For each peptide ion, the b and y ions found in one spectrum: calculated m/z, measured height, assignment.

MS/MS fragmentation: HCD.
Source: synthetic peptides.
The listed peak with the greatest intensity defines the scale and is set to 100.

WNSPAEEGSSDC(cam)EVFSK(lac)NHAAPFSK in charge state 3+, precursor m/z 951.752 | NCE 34
147.113 8.7 <y1>, 234.145 28.8 <y2>, 301.130 45.2 <b2>, 379.203 2.0 <y7++>, 381.213 9.0 <y3>
388.162 20.8 <b3>, 436.225 2.4 <y8++>, 478.266 100.0 <y4>, 536.283 1.6 <y9++>, 549.303 29.9 <y5>
579.799 4.7 <y10++>, 620.340 20.8 <y6>, 653.333 9.3 <y11++>, 685.294 1.7 <b6>, 702.867 3.3 <y12++>
757.399 12.7 <y7>, 871.442 18.2 <y8>, 1020.460 3.9 <y18++>, 1071.558 13.4 <y9>, 1158.590 33.0 <y10>
1305.659 45.3 <y11>, 1404.727 12.8 <y12>, 1533.770 4.6 <y13>

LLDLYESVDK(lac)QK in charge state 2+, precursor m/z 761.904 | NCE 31
147.113 95.3 <y1>, 227.175 37.9 <b2>, 275.171 78.1 <y2>, 342.202 100.0 <b3>, 455.286 13.1 <b4>
475.287 50.0 <y3>, 590.314 40.6 <y4>, 776.415 87.1 <y6>, 905.457 54.5 <y7>, 1068.521 41.5 <y8>
1296.632 32.2 <y10>, 1409.716 3.6 <y11>

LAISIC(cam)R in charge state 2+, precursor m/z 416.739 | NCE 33
175.119 64.6 <y1>, 185.128 5.6 <b2>, 268.136 5.4 <y4++>, 335.150 24.2 <y2>, 360.197 7.3 <y6++>
385.245 4.8 <b4>, 535.266 40.5 <y4>, 719.387 100.0 <y6>

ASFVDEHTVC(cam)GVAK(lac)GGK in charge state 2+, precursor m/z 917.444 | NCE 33
147.113 61.4 <y1>, 204.134 49.9 <y2>, 261.156 100.0 <y3>, 306.145 20.9 <b3>, 461.272 89.8 <y4>
520.240 25.0 <b5>, 532.309 85.6 <y5>, 688.399 45.5 <y7>, 786.342 19.1 <b7>, 887.389 44.9 <b8>
1630.753 17.1 <b15>

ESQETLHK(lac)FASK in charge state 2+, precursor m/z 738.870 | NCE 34
147.113 34.2 <y1>, 217.082 6.9 <b2>, 234.145 75.4 <y2>, 305.182 48.4 <y3>, 345.140 16.4 <b3>
395.216 11.3 <y6++>, 451.758 4.1 <y7++>, 452.250 53.0 <y4>, 474.183 8.4 <b4>, 502.282 4.9 <y8++>
513.249 2.6 <b8++>, 566.803 6.5 <y9++>, 575.231 6.2 <b5>, 630.833 8.7 <y10++>, 652.366 73.0 <y5>
674.349 23.8 <y11++>, 688.315 4.6 <b6>, 789.425 100.0 <y6>, 825.374 16.7 <b7>, 902.509 46.5 <y7>
1003.557 65.2 <y8>, 1025.490 21.8 <b8>, 1132.600 54.7 <y9>, 1172.558 15.2 <b9>, 1243.595 19.1 <b10>
1260.658 8.5 <y10>, 1330.627 6.2 <b11>, 1347.690 2.3 <y11>

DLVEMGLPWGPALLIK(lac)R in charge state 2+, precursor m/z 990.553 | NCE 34
175.119 12.9 <y1>, 229.118 25.3 <b2>, 328.187 10.4 <b3>, 375.235 4.4 <y2>, 457.229 4.8 <b4>
488.319 2.5 <y3>, 601.403 3.4 <y4>, 645.291 4.4 <b6>, 882.577 9.7 <y7>, 939.599 18.1 <y8>
1125.678 5.8 <y9>, 1222.731 100.0 <y10>, 1335.815 5.8 <y11>, 1392.836 11.4 <y12>, 1523.877 3.8 <y13>

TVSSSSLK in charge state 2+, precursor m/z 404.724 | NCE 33
147.113 55.1 <y1>, 201.123 100.0 <b2>, 288.155 7.7 <b3>, 347.229 41.8 <y3>, 434.261 99.2 <y4>

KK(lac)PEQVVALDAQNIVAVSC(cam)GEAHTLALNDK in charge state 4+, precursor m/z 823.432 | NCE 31
147.113 26.7 <y1>, 318.187 6.3 <b8+++>, 329.218 13.0 <b2>, 337.198 2.4 <y6++>, 342.190 18.6 <b5++>
391.724 31.1 <b6++>, 441.258 13.7 <b7++>, 476.777 19.2 <b8++>, 489.267 14.1 <y4>, 533.319 4.5 <b9++>
556.291 7.5 <y10++>, 560.304 15.5 <y5>, 562.282 9.0 <y16+++>, 584.801 1.8 <y11++>, 590.832 7.2 <b10++>
673.388 1.1 <y6>, 683.372 9.8 <b5>, 704.357 3.2 <y20+++>, 747.402 11.0 <b13++>, 774.436 14.0 <y7>
804.073 5.2 <y23+++>, 837.095 1.2 <y24+++>, 842.920 100.0 <y16++>, 853.478 14.3 <b15++>, 881.509 11.3 <b7>
911.495 3.5 <y8>, 952.546 15.1 <b8>, 1010.529 3.9 <b28+++>, 1056.031 7.3 <y20++>, 1065.630 4.2 <b9>
1111.574 3.8 <y10>, 1155.094 5.1 <b21++>, 1168.596 18.2 <y11>, 1180.657 15.0 <b10>, 1251.694 1.2 <b11>
1255.139 6.8 <y24++>, 1379.753 1.0 <b12>, 1493.796 3.5 <b13>, 1514.727 1.5 <y14>, 1515.290 1.8 <b28++>